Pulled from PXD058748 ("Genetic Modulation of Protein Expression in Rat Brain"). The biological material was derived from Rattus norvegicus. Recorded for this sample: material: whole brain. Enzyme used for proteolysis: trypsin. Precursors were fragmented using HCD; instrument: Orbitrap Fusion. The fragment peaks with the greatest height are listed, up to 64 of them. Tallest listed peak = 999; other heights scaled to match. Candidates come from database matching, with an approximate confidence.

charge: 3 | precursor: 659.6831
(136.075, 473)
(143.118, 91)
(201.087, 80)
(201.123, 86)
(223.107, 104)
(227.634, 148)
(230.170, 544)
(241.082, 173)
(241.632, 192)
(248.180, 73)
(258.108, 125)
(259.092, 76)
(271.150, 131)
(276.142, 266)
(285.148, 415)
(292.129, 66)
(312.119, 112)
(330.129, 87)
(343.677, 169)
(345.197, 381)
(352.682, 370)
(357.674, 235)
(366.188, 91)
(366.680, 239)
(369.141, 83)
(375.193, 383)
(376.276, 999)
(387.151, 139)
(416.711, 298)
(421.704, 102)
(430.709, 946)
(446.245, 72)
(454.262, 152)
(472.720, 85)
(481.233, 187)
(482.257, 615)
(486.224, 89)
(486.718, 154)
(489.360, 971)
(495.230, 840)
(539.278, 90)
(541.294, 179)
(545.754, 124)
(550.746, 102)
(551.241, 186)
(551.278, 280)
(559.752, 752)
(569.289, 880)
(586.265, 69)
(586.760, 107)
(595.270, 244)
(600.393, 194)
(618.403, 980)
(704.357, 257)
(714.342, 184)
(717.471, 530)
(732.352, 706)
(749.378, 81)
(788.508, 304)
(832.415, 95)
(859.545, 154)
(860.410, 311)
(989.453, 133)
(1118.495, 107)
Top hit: (tmt)-DHSYQEEAAVELK(tmt), 99%
PTMs: a TMT 6/10/11-plex tag on the N-terminus and a TMT 6/10/11-plex tag on K13
Chemical formula: C81[13C]8H139N19[15N]2O29
Theoretical neutral mass: 1976.0257 Da
Precursor mass error: +0.9 ppm
Bonds covered: 12 of 12
Source protein: Myelin-oligodendrocyte glycoprotein (Mog, Q63345)
Species: Rattus norvegicus
Order taken from the database: none
Peak labels: y1 at 376.28, y2 at 489.36, y3 at 618.40, y4 at 717.47, y5 at 788.51, y6 at 859.55, b1 at 345.20, b2 at 482.26, b2++ at 241.63, b3 at 569.29, b3++ at 285.15, b4 at 732.35, b4++ at 366.68, b5 at 860.41, b5++ at 430.71, b6 at 989.45, b6++ at 495.23, b7 at 1118.50, b7++ at 559.75, b8++ at 595.27, y3-H2O at 600.39, b3-H2O at 551.28, b3-H2O++ at 276.14, b4-H2O at 714.34, b4-H2O++ at 357.67, b5-H2O++ at 421.70, b6-H2O++ at 486.22, b6-NH3++ at 486.72, b7-H2O++ at 550.75, b7-NH3++ at 551.24, b8-H2O++ at 586.27, b8-NH3++ at 586.76, a2 at 454.26, a3 at 541.29, a4 at 704.36, a5 at 832.42, int(EA) at 201.09, int(EE-H2O) at 241.08, int(QE) at 258.11, int(EE) at 259.09, int(YQ) at 292.13, int(EEA-H2O) at 312.12, int(EEA) at 330.13, int(QEE-H2O) at 369.14, int(QEE) at 387.15, Y immonium at 136.08, intact tag at 230.17